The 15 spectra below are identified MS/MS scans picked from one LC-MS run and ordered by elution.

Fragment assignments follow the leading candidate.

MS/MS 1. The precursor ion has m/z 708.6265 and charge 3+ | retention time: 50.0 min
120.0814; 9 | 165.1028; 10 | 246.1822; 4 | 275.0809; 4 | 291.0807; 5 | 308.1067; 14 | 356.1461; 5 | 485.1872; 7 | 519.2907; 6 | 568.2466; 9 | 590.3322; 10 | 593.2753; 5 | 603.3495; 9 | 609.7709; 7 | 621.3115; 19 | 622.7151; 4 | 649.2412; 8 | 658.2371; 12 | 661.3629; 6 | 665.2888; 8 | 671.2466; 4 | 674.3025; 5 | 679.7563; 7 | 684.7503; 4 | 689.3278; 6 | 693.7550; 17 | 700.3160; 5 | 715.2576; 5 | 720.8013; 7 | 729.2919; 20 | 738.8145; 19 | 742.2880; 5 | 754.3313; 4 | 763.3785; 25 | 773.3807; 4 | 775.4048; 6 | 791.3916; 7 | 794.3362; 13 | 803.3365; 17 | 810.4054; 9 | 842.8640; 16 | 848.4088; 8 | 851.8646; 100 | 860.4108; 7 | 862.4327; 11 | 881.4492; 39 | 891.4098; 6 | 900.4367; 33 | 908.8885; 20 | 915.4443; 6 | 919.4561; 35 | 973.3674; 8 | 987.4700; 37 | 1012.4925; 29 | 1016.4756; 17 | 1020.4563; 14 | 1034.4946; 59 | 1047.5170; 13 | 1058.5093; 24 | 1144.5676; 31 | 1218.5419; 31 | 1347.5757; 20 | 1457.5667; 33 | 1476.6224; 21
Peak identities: 246.1822 -> y2+, 603.3495 -> y7+, 763.3785 -> y8+, 900.4367 -> y9+, 987.4700 -> y10+, 1058.5093 -> y11+, 1218.5419 -> y12+, 609.7709 -> y12++, 1347.5757 -> y13+, 1476.6224 -> y14+, 738.8145 -> y14++, 803.3365 -> y15++, 851.8646 -> y16++, 568.2466 -> y16+++, 908.8885 -> y17++, 308.1067 -> b2+, 665.2888 -> y13-H2O++, 794.3362 -> y15-H2O++, 842.8640 -> y16-H2O++, 275.0809 -> internal-C(cam)N, 356.1461 -> internal-PEE, 485.1872 -> internal-PEEE, 120.0814 -> F immonium
Leading candidate: FC(cam)NPEEEC(cam)ASHC(cam)GSAAAVK
Estimated probability: 99%
Other candidates: -

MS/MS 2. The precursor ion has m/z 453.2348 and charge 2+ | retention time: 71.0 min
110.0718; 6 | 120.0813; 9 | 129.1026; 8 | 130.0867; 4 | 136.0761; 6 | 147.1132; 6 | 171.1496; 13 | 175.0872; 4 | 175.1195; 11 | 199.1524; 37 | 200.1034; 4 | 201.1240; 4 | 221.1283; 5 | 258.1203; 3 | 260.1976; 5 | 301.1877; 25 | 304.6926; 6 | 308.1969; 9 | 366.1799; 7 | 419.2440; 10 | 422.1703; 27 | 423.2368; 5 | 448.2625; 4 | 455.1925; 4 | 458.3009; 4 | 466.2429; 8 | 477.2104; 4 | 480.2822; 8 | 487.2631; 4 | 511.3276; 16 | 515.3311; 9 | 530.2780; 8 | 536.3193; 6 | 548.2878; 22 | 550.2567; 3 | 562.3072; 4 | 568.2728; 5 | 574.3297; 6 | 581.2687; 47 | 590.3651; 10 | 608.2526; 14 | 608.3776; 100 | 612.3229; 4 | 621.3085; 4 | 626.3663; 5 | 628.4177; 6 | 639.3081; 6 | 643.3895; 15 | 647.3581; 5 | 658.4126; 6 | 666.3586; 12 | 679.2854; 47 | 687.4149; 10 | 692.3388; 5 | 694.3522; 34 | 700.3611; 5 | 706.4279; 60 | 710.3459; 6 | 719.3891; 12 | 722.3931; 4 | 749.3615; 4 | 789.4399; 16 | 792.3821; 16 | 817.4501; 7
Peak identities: 147.1132 -> y1+, 422.1703 -> y3+, 608.2526 -> y4+, 679.2854 -> y5+, 792.3821 -> y6+, 129.1026 -> y1-H2O+, 130.0867 -> y1-NH3+
Leading candidate: LLAWC(cam)DK
Estimated probability: 90%
Other candidates: -

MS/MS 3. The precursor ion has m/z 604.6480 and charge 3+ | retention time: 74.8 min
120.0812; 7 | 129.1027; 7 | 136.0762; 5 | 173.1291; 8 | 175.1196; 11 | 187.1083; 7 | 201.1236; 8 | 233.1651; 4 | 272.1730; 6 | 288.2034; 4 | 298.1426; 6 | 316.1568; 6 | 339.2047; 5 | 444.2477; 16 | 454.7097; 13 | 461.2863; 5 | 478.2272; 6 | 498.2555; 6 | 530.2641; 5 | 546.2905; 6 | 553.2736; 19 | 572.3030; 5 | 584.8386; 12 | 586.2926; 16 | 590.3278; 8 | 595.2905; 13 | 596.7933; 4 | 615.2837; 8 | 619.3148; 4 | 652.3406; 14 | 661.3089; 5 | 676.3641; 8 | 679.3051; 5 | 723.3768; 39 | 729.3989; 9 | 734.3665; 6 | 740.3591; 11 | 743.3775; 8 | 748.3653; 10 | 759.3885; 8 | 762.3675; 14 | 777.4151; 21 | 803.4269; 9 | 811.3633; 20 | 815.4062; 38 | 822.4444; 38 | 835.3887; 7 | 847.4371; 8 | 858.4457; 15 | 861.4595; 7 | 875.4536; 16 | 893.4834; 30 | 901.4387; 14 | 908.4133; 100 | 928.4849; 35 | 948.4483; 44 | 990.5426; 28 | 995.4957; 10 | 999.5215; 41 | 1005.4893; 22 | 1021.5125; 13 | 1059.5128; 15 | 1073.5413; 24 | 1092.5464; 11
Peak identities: 175.1196 -> y1+, 478.2272 -> y4+, 615.2837 -> y5+, 815.4062 -> y7+, 928.4849 -> y8+, 999.5215 -> y9+, 201.1236 -> b2+, 619.3148 -> y11-H2O++, 173.1291 -> a2+
Leading candidate: SILAGDQQALSLHSESR
Estimated probability: 90%
Other candidates: -
Looks chimeric with: FAPAVAVAGYSR (2+), giving 553.2736 -> y5+, 652.3406 -> y6+, 723.3768 -> y7+, 822.4444 -> y8+, 893.4834 -> y9+, 990.5426 -> y10+

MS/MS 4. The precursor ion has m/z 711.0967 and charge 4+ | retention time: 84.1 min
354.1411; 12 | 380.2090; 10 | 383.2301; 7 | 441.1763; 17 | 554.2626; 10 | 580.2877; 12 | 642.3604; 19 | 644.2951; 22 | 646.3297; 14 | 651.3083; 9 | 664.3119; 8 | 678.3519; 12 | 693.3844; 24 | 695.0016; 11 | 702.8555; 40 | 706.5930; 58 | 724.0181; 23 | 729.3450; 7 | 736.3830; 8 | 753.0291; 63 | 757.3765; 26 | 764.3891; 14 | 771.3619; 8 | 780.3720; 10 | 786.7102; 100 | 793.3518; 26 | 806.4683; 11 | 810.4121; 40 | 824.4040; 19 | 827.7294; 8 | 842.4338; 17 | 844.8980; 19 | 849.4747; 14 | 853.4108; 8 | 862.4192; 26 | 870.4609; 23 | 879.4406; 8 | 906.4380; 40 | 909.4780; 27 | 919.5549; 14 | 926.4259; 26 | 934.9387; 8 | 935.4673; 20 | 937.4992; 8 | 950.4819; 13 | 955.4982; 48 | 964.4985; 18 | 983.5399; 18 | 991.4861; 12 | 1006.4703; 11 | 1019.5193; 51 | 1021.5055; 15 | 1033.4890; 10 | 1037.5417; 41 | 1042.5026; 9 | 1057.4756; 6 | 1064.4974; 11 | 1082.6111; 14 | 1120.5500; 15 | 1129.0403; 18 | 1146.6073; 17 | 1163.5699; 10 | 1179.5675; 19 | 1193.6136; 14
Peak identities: 380.2090 -> y6++, 853.4108 -> y13++, 934.9387 -> y14++, 991.4861 -> y15++, 695.0016 -> y16+++, 724.0181 -> y17+++, 1129.0403 -> y18++, 753.0291 -> y18+++, 1179.5675 -> y19++, 786.7102 -> y19+++, 824.4040 -> y20+++, 862.4192 -> y21+++, 771.3619 -> y12-NH3++, 844.8980 -> y13-NH3++, 926.4259 -> y14-NH3++, 1033.4890 -> y16-NH3++, 354.1411 -> b3-NH3+, 706.5930 -> parent-H2O++++
Leading candidate: QQNLTSSTLYFQC(cam)RPEEERVEAR
Estimated probability: 90%
Other candidates: -

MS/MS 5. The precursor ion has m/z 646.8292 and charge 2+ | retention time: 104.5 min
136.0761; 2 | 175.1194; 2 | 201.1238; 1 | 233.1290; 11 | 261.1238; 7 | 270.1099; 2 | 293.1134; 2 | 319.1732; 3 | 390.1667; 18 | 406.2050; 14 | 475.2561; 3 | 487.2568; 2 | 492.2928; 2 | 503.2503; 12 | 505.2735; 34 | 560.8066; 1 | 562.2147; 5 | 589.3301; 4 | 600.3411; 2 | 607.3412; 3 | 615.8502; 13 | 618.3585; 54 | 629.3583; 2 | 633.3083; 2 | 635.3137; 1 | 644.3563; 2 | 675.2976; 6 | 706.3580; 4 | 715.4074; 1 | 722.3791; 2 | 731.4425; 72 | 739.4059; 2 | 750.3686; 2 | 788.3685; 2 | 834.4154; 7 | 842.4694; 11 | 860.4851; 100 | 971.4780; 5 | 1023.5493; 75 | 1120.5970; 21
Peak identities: 175.1194 -> y1+, 319.1732 -> y3+, 406.2050 -> y4+, 505.2735 -> y5+, 618.3585 -> y6+, 731.4425 -> y7+, 860.4851 -> y8+, 1023.5493 -> y9+, 1120.5970 -> y10+, 560.8066 -> y10++, 270.1099 -> b3+, 562.2147 -> b5+, 675.2976 -> b6+, 842.4694 -> y8-H2O+, 233.1290 -> internal-PY-CO, 261.1238 -> internal-PY, 293.1134 -> internal-YE, 390.1667 -> internal-PYE, 503.2503 -> internal-PYEL, 715.4074 -> internal-PYELIV, 136.0761 -> Y immonium
Leading candidate: GDPYELIVSGSR
Estimated probability: 99%
Other candidates: -

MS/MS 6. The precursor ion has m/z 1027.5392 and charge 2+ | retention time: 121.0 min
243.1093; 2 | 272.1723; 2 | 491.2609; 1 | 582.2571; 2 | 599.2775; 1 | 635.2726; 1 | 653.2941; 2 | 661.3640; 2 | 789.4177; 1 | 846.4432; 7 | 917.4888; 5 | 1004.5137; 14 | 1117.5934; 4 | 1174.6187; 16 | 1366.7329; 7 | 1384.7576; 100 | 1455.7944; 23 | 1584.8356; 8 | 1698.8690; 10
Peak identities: 491.2609 -> y5+, 661.3640 -> y7+, 789.4177 -> y9+, 846.4432 -> y10+, 917.4888 -> y11+, 1004.5137 -> y12+, 1117.5934 -> y13+, 1174.6187 -> y14+, 1384.7576 -> y16+, 1455.7944 -> y17+, 1584.8356 -> y18+, 1698.8690 -> y19+, 243.1093 -> b3+, 599.2775 -> b6+, 582.2571 -> b6-NH3+, 653.2941 -> b7-NH3+
Leading candidate: NGALNEAPLGLSAGGAGISAASR
Estimated probability: 99%
Other candidates: -

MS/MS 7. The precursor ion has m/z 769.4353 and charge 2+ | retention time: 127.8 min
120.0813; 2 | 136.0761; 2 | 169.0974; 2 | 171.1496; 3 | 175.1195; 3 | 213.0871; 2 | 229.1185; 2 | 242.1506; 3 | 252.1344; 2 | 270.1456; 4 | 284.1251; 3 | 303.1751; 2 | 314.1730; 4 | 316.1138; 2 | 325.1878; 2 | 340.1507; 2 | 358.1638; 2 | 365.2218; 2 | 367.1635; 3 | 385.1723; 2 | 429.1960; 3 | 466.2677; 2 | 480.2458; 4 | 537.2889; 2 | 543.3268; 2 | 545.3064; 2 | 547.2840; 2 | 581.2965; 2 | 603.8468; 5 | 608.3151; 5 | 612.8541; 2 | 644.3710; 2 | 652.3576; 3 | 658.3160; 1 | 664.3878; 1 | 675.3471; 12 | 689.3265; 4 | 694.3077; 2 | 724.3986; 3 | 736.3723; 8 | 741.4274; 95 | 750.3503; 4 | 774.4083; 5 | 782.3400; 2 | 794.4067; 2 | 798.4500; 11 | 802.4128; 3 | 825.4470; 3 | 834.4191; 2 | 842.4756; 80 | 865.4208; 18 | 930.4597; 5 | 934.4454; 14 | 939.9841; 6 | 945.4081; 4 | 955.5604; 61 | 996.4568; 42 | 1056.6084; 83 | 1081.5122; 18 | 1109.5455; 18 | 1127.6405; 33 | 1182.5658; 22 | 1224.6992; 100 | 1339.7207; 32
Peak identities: 175.1195 -> y1+, 545.3064 -> y4+, 644.3710 -> y5+, 741.4274 -> y6+, 842.4756 -> y7+, 955.5604 -> y8+, 1056.6084 -> y9+, 1127.6405 -> y10+, 1224.6992 -> y11+, 612.8541 -> y11++, 1339.7207 -> y12+, 314.1730 -> b3+, 724.3986 -> y6-NH3+, 825.4470 -> y7-NH3+, 603.8468 -> y11-H2O++, 171.1496 -> a2+, 169.0974 -> internal-PA, 213.0871 -> internal-DP, 242.1506 -> internal-QL, 252.1344 -> internal-PAT-H2O, 270.1456 -> internal-PAT, 284.1251 -> internal-DPA, 325.1878 -> internal-PVQ, 385.1723 -> internal-DPAT
Leading candidate: VVDPATLTPVQLER
Estimated probability: 99%
Other candidates: -

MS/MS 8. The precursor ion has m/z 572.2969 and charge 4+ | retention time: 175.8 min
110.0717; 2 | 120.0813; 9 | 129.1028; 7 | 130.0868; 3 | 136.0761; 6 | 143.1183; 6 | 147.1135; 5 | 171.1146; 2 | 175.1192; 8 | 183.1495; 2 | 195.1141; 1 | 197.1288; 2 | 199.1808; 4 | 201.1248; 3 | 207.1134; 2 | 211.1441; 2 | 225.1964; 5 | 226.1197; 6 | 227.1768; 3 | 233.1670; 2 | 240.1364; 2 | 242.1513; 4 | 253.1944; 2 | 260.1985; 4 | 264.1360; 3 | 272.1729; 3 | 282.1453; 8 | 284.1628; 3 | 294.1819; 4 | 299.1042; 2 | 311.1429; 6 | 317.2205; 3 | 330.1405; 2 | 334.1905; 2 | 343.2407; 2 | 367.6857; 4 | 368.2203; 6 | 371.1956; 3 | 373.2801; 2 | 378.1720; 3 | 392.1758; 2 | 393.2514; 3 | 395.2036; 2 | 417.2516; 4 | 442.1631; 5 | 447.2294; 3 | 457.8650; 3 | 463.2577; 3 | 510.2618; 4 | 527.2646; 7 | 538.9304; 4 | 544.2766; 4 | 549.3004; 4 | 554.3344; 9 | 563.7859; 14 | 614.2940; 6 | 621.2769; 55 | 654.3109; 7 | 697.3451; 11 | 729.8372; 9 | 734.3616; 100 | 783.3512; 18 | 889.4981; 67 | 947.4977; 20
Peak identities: 147.1135 -> y1+, 294.1819 -> y2+, 393.2514 -> y3+, 197.1288 -> y3++, 947.4977 -> y7+, 621.2769 -> b5+, 311.1429 -> b5++, 734.3616 -> b6+, 367.6857 -> b6++, 447.2294 -> b12+++, 129.1028 -> y1-H2O+, 130.0868 -> y1-NH3+, 183.1495 -> internal-IP-CO, 195.1141 -> internal-PP, 211.1441 -> internal-IP, 226.1197 -> internal-PQ, 264.1360 -> internal-PPS-H2O, 282.1453 -> internal-PPS, 442.1631 -> internal-YDY, 110.0717 -> H immonium, 120.0813 -> F immonium, 136.0761 -> Y immonium
Leading candidate: RHPDDIPPSPQVYDYIVFK
Estimated probability: 90%
Other candidates: -

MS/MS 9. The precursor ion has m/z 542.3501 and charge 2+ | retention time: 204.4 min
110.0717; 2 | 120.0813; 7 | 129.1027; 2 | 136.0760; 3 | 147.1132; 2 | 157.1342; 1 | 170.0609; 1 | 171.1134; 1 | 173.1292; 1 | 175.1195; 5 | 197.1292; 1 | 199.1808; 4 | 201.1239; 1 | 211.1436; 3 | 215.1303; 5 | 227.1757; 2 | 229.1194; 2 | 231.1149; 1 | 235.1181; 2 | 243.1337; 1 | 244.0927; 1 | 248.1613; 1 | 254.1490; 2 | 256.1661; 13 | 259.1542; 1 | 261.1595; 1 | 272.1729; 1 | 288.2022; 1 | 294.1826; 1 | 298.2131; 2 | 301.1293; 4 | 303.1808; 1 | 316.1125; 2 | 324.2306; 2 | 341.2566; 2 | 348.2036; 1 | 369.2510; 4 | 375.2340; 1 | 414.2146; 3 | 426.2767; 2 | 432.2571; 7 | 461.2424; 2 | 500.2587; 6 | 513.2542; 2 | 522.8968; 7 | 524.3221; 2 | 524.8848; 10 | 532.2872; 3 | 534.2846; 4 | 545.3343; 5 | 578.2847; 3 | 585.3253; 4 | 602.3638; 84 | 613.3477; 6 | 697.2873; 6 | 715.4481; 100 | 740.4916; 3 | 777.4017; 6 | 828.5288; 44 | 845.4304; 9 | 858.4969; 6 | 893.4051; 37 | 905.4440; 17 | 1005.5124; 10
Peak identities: 175.1195 -> y1+, 288.2022 -> y2+, 375.2340 -> y3+, 432.2571 -> y4+, 602.3638 -> y6+, 715.4481 -> y7+, 828.5288 -> y8+, 256.1661 -> b3+, 369.2510 -> b4+, 341.2566 -> a4+, 171.1134 -> internal-LG, 173.1292 -> internal-SL-CO, 199.1808 -> internal-LL-CO, 201.1239 -> internal-SL, 227.1757 -> internal-LL, 298.2131 -> internal-ALL
Leading candidate: AALLLGLGSLR
Estimated probability: 99%
Other candidates: -

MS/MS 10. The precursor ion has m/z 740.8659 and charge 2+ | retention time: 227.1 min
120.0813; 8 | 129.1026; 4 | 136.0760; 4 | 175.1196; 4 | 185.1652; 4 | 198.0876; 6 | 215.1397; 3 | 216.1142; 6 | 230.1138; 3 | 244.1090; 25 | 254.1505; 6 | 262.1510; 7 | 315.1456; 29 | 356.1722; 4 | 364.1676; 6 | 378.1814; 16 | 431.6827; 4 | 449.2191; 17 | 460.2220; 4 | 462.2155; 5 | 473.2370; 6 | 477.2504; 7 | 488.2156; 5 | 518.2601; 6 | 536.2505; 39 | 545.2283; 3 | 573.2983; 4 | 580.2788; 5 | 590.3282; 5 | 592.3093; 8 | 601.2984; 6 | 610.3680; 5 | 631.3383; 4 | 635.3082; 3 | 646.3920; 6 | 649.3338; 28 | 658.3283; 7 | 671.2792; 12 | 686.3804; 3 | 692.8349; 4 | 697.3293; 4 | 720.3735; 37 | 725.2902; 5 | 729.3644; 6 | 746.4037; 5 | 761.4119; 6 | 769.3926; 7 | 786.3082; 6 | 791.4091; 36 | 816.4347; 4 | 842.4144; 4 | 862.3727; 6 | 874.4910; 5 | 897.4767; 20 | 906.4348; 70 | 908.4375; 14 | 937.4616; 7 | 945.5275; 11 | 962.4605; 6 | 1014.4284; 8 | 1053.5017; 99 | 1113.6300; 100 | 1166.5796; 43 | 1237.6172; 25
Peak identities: 378.1814 -> y3+, 449.2191 -> y4+, 536.2505 -> y5+, 649.3338 -> y6+, 720.3735 -> y7+, 791.4091 -> y8+, 906.4348 -> y9+, 1053.5017 -> y10+, 1166.5796 -> y11+, 1237.6172 -> y12+, 244.1090 -> b2+, 315.1456 -> b3+, 129.1026 -> y1-H2O+, 216.1142 -> a2+, 120.0813 -> F immonium
Leading candidate: GWALFDAALSAC(cam)AK
Estimated probability: 99%
Other candidates: -

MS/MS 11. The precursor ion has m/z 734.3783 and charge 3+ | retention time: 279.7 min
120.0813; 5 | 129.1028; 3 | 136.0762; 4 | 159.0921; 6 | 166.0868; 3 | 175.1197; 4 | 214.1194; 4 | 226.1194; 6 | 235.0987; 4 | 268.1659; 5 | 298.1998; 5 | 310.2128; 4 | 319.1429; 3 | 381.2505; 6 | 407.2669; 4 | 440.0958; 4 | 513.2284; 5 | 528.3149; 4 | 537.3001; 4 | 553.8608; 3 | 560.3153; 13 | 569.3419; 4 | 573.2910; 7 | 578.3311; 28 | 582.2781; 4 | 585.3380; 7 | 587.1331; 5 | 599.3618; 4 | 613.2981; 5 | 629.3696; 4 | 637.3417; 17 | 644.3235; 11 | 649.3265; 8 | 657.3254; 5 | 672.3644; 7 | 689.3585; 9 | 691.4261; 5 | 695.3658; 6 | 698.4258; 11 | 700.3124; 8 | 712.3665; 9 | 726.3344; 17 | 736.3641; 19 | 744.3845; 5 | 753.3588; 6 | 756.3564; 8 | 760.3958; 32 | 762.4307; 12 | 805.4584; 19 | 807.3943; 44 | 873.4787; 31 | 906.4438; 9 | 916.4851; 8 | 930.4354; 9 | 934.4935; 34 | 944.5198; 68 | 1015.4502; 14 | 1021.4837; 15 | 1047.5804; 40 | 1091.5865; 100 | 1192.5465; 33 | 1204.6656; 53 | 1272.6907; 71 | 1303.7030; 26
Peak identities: 175.1197 -> y1+, 573.2910 -> y4+, 644.3235 -> y5+, 807.3943 -> y6+, 906.4438 -> y7+, 1192.5465 -> y10+, 712.3665 -> b6+, 736.3641 -> y13-H2O++, 689.3585 -> b13-NH3++, 120.0813 -> F immonium, 136.0762 -> Y immonium
Leading candidate: (pyro)-QKPDLFALLGDNVYAHNFR
Estimated probability: 90%
Other candidates: -
Looks chimeric with: VNESSLNWPQLENIGNFIK (3+), giving 214.1194 -> b2+, 407.2669 -> y3+, 578.3311 -> y5+, 805.4584 -> y7+, 930.4354 -> b8+, 934.4935 -> y8+, 1047.5804 -> y9+, 1272.6907 -> y11+

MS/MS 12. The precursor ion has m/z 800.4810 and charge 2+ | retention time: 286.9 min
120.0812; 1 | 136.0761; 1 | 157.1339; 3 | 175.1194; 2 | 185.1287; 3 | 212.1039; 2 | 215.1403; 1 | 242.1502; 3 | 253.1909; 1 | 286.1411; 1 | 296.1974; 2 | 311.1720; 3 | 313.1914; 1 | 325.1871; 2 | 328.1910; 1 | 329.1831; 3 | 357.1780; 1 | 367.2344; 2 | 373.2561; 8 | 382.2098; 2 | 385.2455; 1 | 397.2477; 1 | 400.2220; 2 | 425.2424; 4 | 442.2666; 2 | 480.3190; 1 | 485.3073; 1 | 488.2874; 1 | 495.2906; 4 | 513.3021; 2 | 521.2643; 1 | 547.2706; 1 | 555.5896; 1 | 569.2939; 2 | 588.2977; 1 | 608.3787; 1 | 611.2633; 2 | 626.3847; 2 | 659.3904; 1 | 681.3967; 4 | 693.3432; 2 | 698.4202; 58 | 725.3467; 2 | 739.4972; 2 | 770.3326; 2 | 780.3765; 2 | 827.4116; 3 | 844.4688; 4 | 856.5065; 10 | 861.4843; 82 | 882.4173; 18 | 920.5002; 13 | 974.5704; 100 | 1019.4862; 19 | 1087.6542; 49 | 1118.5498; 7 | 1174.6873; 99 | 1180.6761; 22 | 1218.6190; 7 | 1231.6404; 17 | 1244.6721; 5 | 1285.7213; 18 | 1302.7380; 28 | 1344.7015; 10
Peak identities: 175.1194 -> y1+, 373.2561 -> y3+, 488.2874 -> y4+, 698.4202 -> y6+, 861.4843 -> y7+, 974.5704 -> y8+, 1087.6542 -> y9+, 1174.6873 -> y10+, 1302.7380 -> y11+, 185.1287 -> b2+, 513.3021 -> b5+, 626.3847 -> b6+, 681.3967 -> y6-NH3+, 1285.7213 -> y11-NH3+, 495.2906 -> b5-H2O+, 608.3787 -> b6-H2O+, 157.1339 -> a2+, 485.3073 -> a5+, 242.1502 -> internal-IQ, 311.1720 -> internal-IQS-H2O, 329.1831 -> internal-IQS, 400.2220 -> internal-AIQS, 425.2424 -> internal-PIDV, 442.2666 -> internal-IQSL, 136.0761 -> Y immonium
Leading candidate: LAIQSLLYPIDVVR
Estimated probability: 99%
Other candidates: -
Looks chimeric with: AIDGLGTTIDVILVHGTLYEGDK (3+), giving 357.1780 -> b4+, 882.4173 -> y8+, 1019.4862 -> y9+, 1118.5498 -> y10+, 1231.6404 -> y11+

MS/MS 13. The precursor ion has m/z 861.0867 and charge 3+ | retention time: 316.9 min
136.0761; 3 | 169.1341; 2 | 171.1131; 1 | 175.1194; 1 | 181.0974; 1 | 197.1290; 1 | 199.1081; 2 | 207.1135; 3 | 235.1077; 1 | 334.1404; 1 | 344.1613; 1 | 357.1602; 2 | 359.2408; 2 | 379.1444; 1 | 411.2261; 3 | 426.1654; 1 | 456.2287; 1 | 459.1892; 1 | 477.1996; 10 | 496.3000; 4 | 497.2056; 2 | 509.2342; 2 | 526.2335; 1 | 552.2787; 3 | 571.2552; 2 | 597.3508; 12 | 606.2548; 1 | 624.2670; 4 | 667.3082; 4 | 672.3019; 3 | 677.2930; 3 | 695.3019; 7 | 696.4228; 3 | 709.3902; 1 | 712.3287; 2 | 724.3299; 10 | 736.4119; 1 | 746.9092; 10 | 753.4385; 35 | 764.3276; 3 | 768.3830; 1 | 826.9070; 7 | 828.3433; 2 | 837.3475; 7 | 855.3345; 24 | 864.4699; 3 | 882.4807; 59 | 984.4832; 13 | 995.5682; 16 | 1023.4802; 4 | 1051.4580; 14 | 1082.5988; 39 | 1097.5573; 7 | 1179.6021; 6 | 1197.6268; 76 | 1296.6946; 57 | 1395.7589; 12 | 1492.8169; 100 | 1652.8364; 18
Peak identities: 175.1194 -> y1+, 359.2408 -> y3+, 496.3000 -> y4+, 597.3508 -> y5+, 696.4228 -> y6+, 753.4385 -> y7+, 882.4807 -> y8+, 995.5682 -> y9+, 1082.5988 -> y10+, 1197.6268 -> y11+, 1296.6946 -> y12+, 1395.7589 -> y13+, 1492.8169 -> y14+, 746.9092 -> y14++, 1652.8364 -> y15+, 235.1077 -> b2+, 736.4119 -> y7-NH3+, 864.4699 -> y8-H2O+, 984.4832 -> y18-H2O++, 207.1135 -> a2+, 169.1341 -> internal-PV-CO, 171.1131 -> internal-PT-CO, 181.0974 -> internal-PT-H2O, 197.1290 -> internal-PV, 199.1081 -> internal-PT, 334.1404 -> internal-DFA, 357.1602 -> internal-C(cam)PV, 379.1444 -> internal-FAC(cam), 411.2261 -> internal-PVVD, 426.1654 -> internal-YDF, 456.2287 -> internal-C(cam)PVV, 477.1996 -> internal-PTYD, 497.2056 -> internal-YDFA, 624.2670 -> internal-PTYDF, 695.3019 -> internal-PTYDFA, 136.0761 -> Y immonium
Leading candidate: AYPTYDFAC(cam)PVVDSIEGVTHALR
Estimated probability: 99%
Other candidates: -

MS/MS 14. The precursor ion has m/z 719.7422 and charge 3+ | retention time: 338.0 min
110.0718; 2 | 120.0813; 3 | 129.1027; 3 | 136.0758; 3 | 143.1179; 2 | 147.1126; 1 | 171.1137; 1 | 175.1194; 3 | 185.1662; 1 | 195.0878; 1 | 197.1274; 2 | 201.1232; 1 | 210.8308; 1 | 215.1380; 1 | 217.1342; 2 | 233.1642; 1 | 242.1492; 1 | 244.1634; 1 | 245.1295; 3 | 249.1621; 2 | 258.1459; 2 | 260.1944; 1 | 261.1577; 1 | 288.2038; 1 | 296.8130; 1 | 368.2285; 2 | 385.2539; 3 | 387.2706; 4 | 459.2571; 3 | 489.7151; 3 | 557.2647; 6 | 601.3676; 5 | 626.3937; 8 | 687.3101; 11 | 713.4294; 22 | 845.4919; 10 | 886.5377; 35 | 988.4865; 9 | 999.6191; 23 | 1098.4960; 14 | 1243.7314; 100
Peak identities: 175.1194 -> y1+, 387.2706 -> y3+, 601.3676 -> y5+, 886.5377 -> y8+, 999.6191 -> y9+, 1243.7314 -> y11+, 195.0878 -> b2+, 687.3101 -> b6+, 143.1179 -> internal-GL-CO, 171.1137 -> internal-GL, 197.1274 -> internal-LT-H2O, 201.1232 -> internal-LS, 215.1380 -> internal-LT, 217.1342 -> internal-PF-CO, 233.1642 -> internal-FL-CO, 245.1295 -> internal-PF, 258.1459 -> internal-GLS, 261.1577 -> internal-FL, 459.2571 -> internal-PFLT, 110.0718 -> H immonium, 120.0813 -> F immonium, 136.0758 -> Y immonium
Leading candidate: HGLSYEVKPFLTALVDIVR
Estimated probability: 90%
Other candidates: -

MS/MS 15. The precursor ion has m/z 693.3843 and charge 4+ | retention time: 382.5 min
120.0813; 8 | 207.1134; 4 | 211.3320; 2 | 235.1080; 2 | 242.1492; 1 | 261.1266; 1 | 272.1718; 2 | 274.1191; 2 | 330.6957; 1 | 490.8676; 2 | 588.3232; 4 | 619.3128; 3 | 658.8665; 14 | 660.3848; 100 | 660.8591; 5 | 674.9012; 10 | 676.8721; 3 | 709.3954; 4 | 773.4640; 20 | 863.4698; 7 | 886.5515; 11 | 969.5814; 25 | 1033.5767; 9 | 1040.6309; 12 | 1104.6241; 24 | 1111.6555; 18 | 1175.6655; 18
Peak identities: 272.1718 -> y2+, 660.3848 -> y5+, 330.6957 -> y5++, 773.4640 -> y6+, 886.5515 -> y7+, 1033.5767 -> y8+, 1104.6241 -> y9+, 1175.6655 -> y10+, 235.1080 -> b2+, 1040.6309 -> y9-CH4SO+, 1111.6555 -> y10-CH4SO+, 274.1191 -> b3-H2O+, 619.3128 -> b13-H2O++, 207.1134 -> a2+, 242.1492 -> internal-LQ, 261.1266 -> internal-M(ox)L, 120.0813 -> F immonium
Leading candidate: FSGASLLNHAVASVLQAAM(ox)LIPYKPR
Estimated probability: 90%
Other candidates: -

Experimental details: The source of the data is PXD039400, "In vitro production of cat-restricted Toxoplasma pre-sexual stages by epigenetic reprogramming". Species listed for the study: Homo sapiens and Toxoplasma gondii RH. The study tests whether the transcription factors AP2XII-1 and AP2XI-2 repress merozoite genes in Toxoplasma tachyzoites. Human fibroblasts were infected with an RH strain in which both factors carry auxin-inducible degrons. The cells were treated with indole-3-acetic acid for 24, 32 or 48 h or mock-treated, and whole-proteome changes were measured in three biological replicates per condition. Sample conditions: strain: RH AP2XII-1 mAID / AP2XI-2 mAID; material: infected human foreskin fibroblast cells; genotype: AP2XII-1 and AP2XI-2 conditional double knockdown (auxin-inducible degron); treatment: indole-3-acetic acid (AP2 depletion); time: 48 h; medium: DMEM with 10% fetal bovine serum. Digestion enzyme: trypsin. Instrument: Q Exactive HF.